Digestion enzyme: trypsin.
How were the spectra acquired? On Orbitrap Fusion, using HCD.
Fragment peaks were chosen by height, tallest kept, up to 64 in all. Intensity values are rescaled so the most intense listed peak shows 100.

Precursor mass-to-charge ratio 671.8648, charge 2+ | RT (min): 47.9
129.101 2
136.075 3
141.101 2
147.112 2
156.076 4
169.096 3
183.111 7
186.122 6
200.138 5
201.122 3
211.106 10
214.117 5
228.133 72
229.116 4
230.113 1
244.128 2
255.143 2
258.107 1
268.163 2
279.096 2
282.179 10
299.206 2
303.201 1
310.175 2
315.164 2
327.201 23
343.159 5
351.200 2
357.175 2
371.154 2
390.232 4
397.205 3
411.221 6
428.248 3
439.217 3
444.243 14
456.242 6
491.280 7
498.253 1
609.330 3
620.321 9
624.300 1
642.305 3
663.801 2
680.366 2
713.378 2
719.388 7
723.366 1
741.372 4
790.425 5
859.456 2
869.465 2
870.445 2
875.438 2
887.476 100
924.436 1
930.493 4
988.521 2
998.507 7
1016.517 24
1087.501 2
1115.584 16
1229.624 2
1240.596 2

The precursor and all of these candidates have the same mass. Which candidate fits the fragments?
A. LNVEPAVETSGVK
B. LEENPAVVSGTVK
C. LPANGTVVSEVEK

Option: A; peptide: LNVEPAVETSGVK. Matched b and y ion counts: 15 for A, 3 for B and 3 for C.

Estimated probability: 0.99
Fragment assignments:
129.101	y1-H2O
141.101	internal PA-CO
147.112	y1
169.096	internal PA
186.122	internal NV-CO
200.138	a2
201.122	internal VE-CO
211.106	b2-NH3
214.117	internal NV
228.133	b2
229.116	internal VE
244.128	internal SGV
268.163	internal PAV
299.206	a3
303.201	y3
310.175	b3-NH3
327.201	b3
343.159	internal NVE
390.232	y4
397.205	internal VEPA
428.248	a4
439.217	b4-NH3
444.243	y9(2+)
456.242	b4
491.280	y5
498.253	internal PAVET
620.321	y6
719.388	y7
790.425	y8
869.465	y9-H2O
870.445	y9-NH3
887.476	y9
998.507	y10-H2O
1016.517	y10
1115.584	y11
1229.624	y12